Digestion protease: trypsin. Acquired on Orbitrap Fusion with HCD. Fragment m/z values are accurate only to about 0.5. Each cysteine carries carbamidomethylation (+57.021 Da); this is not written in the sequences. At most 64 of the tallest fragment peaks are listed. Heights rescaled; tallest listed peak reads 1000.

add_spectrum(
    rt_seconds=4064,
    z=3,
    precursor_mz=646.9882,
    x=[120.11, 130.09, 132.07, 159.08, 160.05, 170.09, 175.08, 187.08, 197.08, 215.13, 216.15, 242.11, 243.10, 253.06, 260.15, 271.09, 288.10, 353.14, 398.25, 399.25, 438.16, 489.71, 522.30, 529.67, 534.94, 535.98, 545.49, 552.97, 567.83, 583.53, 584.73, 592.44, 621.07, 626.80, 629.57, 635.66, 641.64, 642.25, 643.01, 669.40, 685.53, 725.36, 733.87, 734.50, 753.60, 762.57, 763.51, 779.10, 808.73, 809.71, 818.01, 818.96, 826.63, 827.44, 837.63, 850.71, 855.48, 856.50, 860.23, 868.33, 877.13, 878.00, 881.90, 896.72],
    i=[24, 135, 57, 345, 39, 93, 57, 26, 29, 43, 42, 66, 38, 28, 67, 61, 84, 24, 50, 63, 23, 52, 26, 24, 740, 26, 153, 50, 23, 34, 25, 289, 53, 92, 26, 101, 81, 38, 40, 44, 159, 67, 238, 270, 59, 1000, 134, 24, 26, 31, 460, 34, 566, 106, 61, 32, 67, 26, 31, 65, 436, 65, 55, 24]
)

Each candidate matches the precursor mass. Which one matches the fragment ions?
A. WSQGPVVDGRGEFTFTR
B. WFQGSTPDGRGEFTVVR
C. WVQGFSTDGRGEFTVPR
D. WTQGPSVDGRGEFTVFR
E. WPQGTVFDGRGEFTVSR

D

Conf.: high
Matched peaks: 120.11 -> imm(F), 159.08 -> imm(W), 175.08 -> y1, 260.15 -> a2, 288.10 -> b2, 398.25 -> b3-H2O, 522.30 -> y4, 534.94 -> y9 2+, 545.49 -> y15-H2O 3+, 592.44 -> y10 2+, 626.80 -> b12-H2O 2+, 635.66 -> b12 2+, 669.40 -> y5, 685.53 -> y12 2+, 733.87 -> y13 2+, 762.57 -> y14 2+, 826.63 -> y15 2+, 855.48 -> y7, 856.50 -> y7 isotope, 877.13 -> y16 2+